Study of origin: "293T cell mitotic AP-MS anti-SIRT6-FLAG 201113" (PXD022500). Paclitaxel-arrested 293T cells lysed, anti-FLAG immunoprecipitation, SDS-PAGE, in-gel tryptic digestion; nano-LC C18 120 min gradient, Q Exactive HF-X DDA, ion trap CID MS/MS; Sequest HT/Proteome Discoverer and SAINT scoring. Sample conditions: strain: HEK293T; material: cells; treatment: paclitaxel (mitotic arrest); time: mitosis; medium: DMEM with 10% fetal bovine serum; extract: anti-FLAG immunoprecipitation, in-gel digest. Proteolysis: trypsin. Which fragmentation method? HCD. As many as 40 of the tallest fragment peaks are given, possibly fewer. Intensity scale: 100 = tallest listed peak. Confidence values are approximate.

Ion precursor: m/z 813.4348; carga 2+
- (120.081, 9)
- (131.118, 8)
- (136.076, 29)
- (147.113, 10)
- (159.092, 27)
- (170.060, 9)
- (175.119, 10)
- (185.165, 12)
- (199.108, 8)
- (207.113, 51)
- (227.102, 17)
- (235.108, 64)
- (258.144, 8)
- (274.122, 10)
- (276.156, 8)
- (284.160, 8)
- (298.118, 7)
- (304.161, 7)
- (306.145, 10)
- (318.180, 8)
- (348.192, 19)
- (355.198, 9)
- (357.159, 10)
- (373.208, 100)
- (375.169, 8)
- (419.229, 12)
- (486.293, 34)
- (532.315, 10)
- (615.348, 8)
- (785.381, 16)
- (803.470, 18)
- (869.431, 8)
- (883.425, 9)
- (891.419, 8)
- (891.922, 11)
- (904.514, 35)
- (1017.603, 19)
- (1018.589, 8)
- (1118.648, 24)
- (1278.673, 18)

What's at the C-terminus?
Lysine, K.

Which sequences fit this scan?
AYLC(+57.02)TITGFILPEK
Reliability: very high

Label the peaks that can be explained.
| m/z | ion |
|---|---|
| 120.081 | F immonium |
| 136.076 | Y immonium |
| 147.113 | y1 |
| 199.108 | PE-CO internal |
| 207.113 | a2 |
| 227.102 | PE internal |
| 235.108 | b2 |
| 258.144 | y2-H2O |
| 274.122 | LC(+57.02) internal |
| 276.156 | y2 |
| 306.145 | TGF internal |
| 318.180 | GFI internal |
| 348.192 | b3 |
| 355.198 | y3-H2O |
| 357.159 | LC(+57.02)T-H2O internal |
| 373.208 | y3 |
| 375.169 | LC(+57.02)T internal |
| 419.229 | ITGF internal |
| 486.293 | y4 |
| 803.470 | y7 |
| 904.514 | y8 |
| 1017.603 | y9 |
| 1118.648 | y10 |
| 1278.673 | y11 |

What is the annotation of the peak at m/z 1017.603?
Peak at m/z 1017.603, assigned y9: the last 9 residues (ITGFILPEK), charge 1+.